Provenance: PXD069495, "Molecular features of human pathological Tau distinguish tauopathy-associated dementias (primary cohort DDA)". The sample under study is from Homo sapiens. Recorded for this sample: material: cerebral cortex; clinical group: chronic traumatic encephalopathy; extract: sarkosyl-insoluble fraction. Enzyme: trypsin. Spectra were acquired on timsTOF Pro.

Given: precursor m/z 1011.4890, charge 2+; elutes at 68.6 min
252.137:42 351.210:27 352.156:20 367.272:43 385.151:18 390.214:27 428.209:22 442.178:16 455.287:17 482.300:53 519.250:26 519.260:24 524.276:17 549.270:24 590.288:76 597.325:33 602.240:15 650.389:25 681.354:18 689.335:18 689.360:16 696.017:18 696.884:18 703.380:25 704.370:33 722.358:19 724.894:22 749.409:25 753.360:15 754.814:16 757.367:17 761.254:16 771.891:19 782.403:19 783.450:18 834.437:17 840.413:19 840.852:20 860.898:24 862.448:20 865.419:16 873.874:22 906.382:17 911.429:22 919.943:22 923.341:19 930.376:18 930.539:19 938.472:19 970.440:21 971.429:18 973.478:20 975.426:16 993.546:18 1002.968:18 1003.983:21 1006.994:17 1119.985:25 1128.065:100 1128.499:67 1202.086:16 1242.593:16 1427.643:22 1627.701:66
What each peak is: y3 390.214, y4 519.250, y5 590.288, y6 703.380, y14 1627.701, b5 482.300, b6 597.325, b8 840.413, prec-NH3++ 1002.968
Ranking: {"LPAISDQDMNAYLAEQSR": "90%"}
Calculated monoisotopic mass: 2020.9524 Da
Precursor mass error: +5.5 ppm
Matched intensity: 22%
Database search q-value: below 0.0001
Protein's organism: Homo sapiens
Measured neutral mass: 2020.963 Da
Residues whose order the peaks leave open: L1-I4, Q7-D8, M9-Y12, Q16-R18